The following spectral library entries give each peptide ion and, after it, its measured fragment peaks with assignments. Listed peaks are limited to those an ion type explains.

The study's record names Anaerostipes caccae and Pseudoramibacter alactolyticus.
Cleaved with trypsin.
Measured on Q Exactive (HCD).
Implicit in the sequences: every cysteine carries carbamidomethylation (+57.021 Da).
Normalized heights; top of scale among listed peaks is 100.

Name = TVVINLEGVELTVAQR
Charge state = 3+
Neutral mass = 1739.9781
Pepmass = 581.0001
- 173.13  78 "a2"
- 175.12  25 "y1"
- 197.13  9 "int LT-H2O"
- 200.14  11 "int IN-CO"
- 201.12  63 "b2"
- 215.14  14 "int LT"
- 228.13  21 "int IN"
- 300.19  18 "b3"
- 327.20  17 "int VIN"
- 374.21  38 "y3"
- 473.28  56 "y4"
- 574.33  100 "y5"
- 687.41  65 "y6"
- 798.45  23 "y7-H2O"
- 816.46  66 "y7"
- 826.47  13 "b8"
- 972.55  29 "y9"
//
How sure: 99%

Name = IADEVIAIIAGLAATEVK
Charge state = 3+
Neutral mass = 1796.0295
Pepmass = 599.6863
- 147.11  7 "y1"
- 157.13  15 "a2"
- 185.13  20 "b2"
- 242.15  13 "int IAG"
- 245.08  8 "int DE"
- 246.18  14 "y2"
- 300.16  6 "b3"
- 302.14  5 "int ATE"
- 313.19  7 "int AGLA"
- 316.11  9 "int ADE"
- 344.15  11 "int DEV"
- 357.21  8 "y3-H2O"
- 373.17  6 "int AATE"
- 375.22  7 "y3"
- 413.24  10 "int EVIA"
- 415.18  17 "int ADEV"
- 429.20  8 "b4"
- 457.23  5 "int DEVI"
- 476.27  21 "y4"
- 500.27  6 "a5"
- 528.27  37 "b5"
- 547.31  35 "y5"
- 618.35  55 "y6"
- 641.35  27 "b6"
- 684.39  9 "a7"
- 694.38  6 "b7-H2O"
- 712.39  79 "b7"
- 731.43  15 "y7"
- 788.45  100 "y8"
- 825.47  39 "b8"
- 859.49  75 "y9"
- 972.57  25 "y10"
//
How sure: 99%

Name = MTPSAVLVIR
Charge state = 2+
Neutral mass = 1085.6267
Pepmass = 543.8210
- 86.10  100 "L/I immonium"
- 104.05  6 "M immonium"
- 157.10  8 "int PS-CO"
- 175.12  9 "y1"
- 185.09  11 "int PS"
- 205.10  19 "a2"
- 233.10  9 "b2"
- 238.12  5 "int PSA-H2O"
- 256.13  7 "int PSA"
- 387.27  4 "y3"
- 427.78  24 "y8++"
- 500.36  12 "y4"
- 599.42  8 "y5"
- 670.46  18 "y6"
- 757.49  28 "y7"
- 854.55  28 "y8"
//
How sure: 99%